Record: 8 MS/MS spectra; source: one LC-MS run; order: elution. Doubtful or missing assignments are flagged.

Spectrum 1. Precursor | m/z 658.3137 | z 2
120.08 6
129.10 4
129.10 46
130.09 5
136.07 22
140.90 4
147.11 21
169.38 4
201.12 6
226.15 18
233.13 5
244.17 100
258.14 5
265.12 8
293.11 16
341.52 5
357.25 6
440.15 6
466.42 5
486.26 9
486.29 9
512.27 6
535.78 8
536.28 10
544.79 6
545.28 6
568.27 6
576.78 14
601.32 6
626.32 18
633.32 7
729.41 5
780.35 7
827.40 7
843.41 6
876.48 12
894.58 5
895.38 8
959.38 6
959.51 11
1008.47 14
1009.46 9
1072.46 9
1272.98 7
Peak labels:
y2+: 244.17
y1-H2O+: 129.10
y1+: 147.11
y2-H2O+: 226.15
y7+: 876.48
y4+: 486.29
b8+: 1072.46
int KDEI: 486.26
imm. F: 120.08
b7+: 959.38
y5+: 601.32
b3+: 440.15
y3+: 357.25
y6+: 729.41
y1-NH3+: 130.09
Match: FEM(diox)FKDEIPK
Est. probability: 0.90
Also possible: none found
Modifications: dioxidation on M3
Backbone bonds with an ion: 7 of 9
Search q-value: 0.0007
Organism: Flavobacterium johnsoniae

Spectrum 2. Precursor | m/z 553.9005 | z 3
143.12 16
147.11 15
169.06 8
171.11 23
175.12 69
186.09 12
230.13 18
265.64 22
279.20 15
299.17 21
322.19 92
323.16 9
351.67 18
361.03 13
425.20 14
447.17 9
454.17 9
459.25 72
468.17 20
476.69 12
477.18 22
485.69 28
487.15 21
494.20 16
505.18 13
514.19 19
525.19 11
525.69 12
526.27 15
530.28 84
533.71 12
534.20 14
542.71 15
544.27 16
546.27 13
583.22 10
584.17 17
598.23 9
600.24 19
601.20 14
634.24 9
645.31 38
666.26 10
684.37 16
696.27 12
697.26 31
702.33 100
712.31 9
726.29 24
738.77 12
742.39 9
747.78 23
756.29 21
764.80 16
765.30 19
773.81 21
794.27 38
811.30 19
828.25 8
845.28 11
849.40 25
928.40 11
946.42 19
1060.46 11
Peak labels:
y6+: 702.33
y2+: 322.19
y4+: 530.28
y3+: 459.25
y1+: 175.12
b7-NH3+: 794.27
y5+: 645.31
b6+: 697.26
y7+: 849.40
b2+: 171.11
y4++: 265.64
y13++: 773.81
b3+: 299.17
b7+: 811.30
y13-NH3++: 765.30
y8-NH3+: 946.42
y3++: 230.13
y6++: 351.67
y13-H2O++: 764.80
a2+: 143.12
y7++: 425.20
int GQ: 186.09
y9-NH3+: 1060.46
b5+: 583.22
y5++: 323.16
Match: IGQMENNFGDAHFR plus an aluminium ion in place of three protons (+23.958 Da), site not determined
Est. probability: 0.90
Also possible: none found
Organism: Flavobacterium johnsoniae

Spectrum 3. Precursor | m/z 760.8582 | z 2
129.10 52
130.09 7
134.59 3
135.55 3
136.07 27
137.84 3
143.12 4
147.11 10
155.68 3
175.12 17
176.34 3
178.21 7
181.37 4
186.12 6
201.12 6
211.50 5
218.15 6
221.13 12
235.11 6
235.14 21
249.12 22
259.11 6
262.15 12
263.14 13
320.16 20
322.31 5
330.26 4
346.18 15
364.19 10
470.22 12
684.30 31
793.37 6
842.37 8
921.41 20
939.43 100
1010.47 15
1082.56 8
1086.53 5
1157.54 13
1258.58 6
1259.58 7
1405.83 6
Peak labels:
y9+: 939.43
y6+: 684.30
imm. Y: 136.07
int TF: 249.12
a2+: 235.14
int TFA: 320.16
y9-H2O+: 921.41
y1+: 175.12
y10+: 1010.47
b3-H2O+: 346.18
b2+: 263.14
y11+: 1157.54
int TF-CO: 221.13
y9++: 470.22
y2+: 262.15
b3+: 364.19
y8+: 842.37
y12+ 13C: 1259.58
int VT: 201.12
y12+: 1258.58
Match: YVTFAPSAP(ox)GHDSR
Est. probability: 0.65
Also possible: YVTFAPSAPGH(ox)DSR (prob. 0.05)
Too few site-determining ions to place the modification firmly.

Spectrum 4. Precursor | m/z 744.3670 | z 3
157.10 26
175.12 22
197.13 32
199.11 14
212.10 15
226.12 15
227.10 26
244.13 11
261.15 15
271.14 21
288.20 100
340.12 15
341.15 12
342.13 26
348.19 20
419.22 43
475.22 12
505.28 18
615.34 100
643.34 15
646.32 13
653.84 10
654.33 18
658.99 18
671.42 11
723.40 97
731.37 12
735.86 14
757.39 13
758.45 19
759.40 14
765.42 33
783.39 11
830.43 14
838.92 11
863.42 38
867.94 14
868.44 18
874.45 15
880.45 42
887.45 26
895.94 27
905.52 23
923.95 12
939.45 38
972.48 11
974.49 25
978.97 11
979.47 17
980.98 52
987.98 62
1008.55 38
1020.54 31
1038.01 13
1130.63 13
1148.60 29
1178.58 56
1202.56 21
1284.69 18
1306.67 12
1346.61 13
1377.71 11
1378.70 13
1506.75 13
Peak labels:
y6+: 615.34
y12+: 1178.58
y19++: 980.98
y4+: 419.22
int PEN(deam): 342.13
b2+: 157.10
y10+: 974.49
b3+: 271.14
y3+: 348.19
y17++ 13C: 868.44
y19+++: 654.33
y2+: 261.15
y8+: 830.43
y17++: 867.94
y20++: 1038.01
y15+: 1506.75
y13+: 1306.67
y18-NH3++: 923.95
int NPE: 341.15
y2-NH3+: 244.13
y14+: 1377.71
y19-NH3++: 972.48
y13++: 653.84
Match: GVNPEN(deam)LEAKGFGSSQPVASNK
Est. probability: 0.95
Also possible: none found
Modifications: deamidation on N6
Backbone bonds with an ion: 13 of 21
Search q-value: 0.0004
Organism: Flavobacterium johnsoniae

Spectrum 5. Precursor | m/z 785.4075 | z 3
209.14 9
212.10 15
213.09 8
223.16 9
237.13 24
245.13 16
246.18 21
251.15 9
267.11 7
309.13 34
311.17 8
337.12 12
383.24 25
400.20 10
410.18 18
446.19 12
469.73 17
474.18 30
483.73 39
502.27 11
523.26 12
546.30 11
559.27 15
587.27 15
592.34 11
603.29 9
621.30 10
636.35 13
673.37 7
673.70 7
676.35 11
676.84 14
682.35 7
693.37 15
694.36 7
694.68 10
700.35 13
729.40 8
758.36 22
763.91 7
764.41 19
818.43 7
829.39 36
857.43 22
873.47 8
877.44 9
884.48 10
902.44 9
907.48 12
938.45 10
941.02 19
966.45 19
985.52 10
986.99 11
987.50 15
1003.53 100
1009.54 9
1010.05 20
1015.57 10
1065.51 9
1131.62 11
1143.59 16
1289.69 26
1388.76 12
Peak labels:
y8+: 1003.53
b7++: 483.73
b6+: 829.39
a2+: 309.13
b3+: 474.18
y11+: 1289.69
y3+: 383.24
int HV: 237.13
int PNVFYH: 758.36
y2+: 246.18
y17++ 13C: 1010.05
y16++: 941.02
b7+: 966.45
b3-CH4SO+: 410.18
y5+: 693.37
a4+: 559.27
b4+: 587.27
int PN: 212.10
b11++ 13C: 676.84
b5+: 700.35
y11-H2O++: 636.35
y12+: 1388.76
b4-CH4SO+: 523.26
b2+: 337.12
a3+: 446.19
y8++: 502.27
b11++: 676.35
y9+: 1131.62
y4+: 546.30
a7+: 938.45
y15++: 884.48
int PNVFY: 621.30
int YHV: 400.20
y17++: 1009.54
b7-CH4SO+: 902.44
b8+: 1065.51
int HV-CO: 209.14
b10-H2O++: 603.29
int HL-CO: 223.16
int HL: 251.15
int PNV: 311.17
int EH: 267.11
y17+++: 673.37
Match: (+26)-M(ox)YHLLEHVGTKPNVFYHVK
Est. probability: 0.85
Also possible: none found
Modifications: an acetaldehyde adduct on the N-terminus and oxidation on M1
Backbone bonds with an ion: 13 of 18
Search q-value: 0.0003
Organism: Flavobacterium johnsoniae

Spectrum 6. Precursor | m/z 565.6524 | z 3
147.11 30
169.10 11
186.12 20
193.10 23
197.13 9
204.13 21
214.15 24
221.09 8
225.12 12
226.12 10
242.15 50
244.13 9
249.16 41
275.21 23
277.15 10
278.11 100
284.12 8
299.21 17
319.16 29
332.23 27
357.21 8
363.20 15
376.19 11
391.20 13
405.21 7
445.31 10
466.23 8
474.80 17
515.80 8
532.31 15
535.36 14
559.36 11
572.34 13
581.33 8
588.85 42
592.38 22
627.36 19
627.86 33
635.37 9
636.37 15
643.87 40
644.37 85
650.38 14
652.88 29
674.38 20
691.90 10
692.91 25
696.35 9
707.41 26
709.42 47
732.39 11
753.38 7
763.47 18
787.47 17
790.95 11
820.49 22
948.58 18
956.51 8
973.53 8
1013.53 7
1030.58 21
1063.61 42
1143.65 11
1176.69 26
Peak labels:
b3+: 278.11
y10-NH3++: 644.37
int LQ: 242.15
y11++: 709.42
y9++: 588.85
y8+: 1063.61
int YL-CO: 249.16
y10-H2O++: 643.87
y10++: 652.88
y2+: 332.23
y9+: 1176.69
y5+: 707.41
int LQ-CO: 214.15
int GY-CO: 193.10
y4+: 592.38
y6+: 820.49
y1+: 204.13
y1-H2O+: 186.12
y7+: 948.58
y7++: 474.80
a4+: 363.20
y8++: 532.31
b4+: 391.20
y12++: 790.95
int LDF: 376.19
y3+: 445.31
int YL: 277.15
int DK: 244.13
int GY: 221.09
int IDK: 357.21
int YLQ: 405.21
Match: GGYLQIDKLDFIKK(cam)
Est. probability: 0.65
Also possible: GGYLQIDKLDFIK(cam)K (prob. 0.10)
Too few site-determining ions to place the modification firmly.

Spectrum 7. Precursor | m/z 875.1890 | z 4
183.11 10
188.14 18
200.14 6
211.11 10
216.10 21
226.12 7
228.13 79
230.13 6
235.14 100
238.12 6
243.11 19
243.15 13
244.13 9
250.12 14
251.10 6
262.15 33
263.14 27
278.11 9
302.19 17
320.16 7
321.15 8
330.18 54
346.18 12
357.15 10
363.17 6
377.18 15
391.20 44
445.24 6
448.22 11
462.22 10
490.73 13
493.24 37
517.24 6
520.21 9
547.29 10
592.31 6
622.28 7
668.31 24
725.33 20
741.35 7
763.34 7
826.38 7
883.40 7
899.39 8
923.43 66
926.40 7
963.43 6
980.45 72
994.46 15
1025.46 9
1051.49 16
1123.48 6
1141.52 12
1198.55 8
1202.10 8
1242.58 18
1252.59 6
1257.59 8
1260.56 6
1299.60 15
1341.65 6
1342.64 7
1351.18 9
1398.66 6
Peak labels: none made
Match: unknown

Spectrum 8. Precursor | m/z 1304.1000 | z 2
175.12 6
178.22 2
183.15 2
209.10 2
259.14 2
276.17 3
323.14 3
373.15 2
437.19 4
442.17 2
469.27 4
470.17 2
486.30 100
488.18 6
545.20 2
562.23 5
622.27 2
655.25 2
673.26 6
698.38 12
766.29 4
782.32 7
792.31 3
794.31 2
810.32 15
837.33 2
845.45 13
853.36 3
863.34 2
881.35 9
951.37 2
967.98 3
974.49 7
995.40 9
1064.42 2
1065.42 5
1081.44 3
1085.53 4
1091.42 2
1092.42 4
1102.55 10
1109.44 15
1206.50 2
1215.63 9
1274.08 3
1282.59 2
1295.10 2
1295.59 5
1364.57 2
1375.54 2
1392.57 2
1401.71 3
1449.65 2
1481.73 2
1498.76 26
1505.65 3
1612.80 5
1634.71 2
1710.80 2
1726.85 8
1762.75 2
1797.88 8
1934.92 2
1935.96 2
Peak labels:
y4+: 486.30
y12+: 1498.76
b8+: 810.32
b11+: 1109.44
y7+: 845.45
y6+: 698.38
y9+: 1102.55
y10+: 1215.63
b9+: 881.35
b10+: 995.40
y15+: 1797.88
y14+: 1726.85
y8+: 974.49
a8+: 782.32
y1+: 175.12
b7+: 673.26
b5+: 488.18
y13+: 1612.80
p-NH3++: 1295.59
b11-NH3+: 1092.42
y4-NH3+: 469.27
int HANN: 437.19
y9-NH3+: 1085.53
y16++: 967.98
y2+: 276.17
b14+: 1505.65
a11+: 1081.44
a9+: 853.36
int GQH: 323.14
y11+: 1401.71
b8-H2O+: 792.31
b13+: 1392.57
b7-H2O+: 655.25
int HA: 209.10
b6+: 545.20
y12-NH3+: 1481.73
b4+: 373.15
a13+: 1364.57
y2-NH3+: 259.14
b5-H2O+: 470.17
b11-H2O+: 1091.42
b9-H2O+: 863.34
p-H2O++: 1295.10
b13-NH3+: 1375.54
b16+: 1762.75
Match: (+26)-TGMGDGQHANNPWLQEFPDPITR
Est. probability: 0.85
Also possible: none found
Modifications: an acetaldehyde adduct on the N-terminus
Backbone bonds with an ion: 17 of 22
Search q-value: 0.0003
Organism: Flavobacterium johnsoniae

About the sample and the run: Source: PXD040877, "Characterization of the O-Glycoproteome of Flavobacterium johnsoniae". In terms of species, the sample is from Flavobacterium johnsoniae UW101. Proteins were cut into peptides with trypsin. Spectra from Orbitrap Fusion Lumos.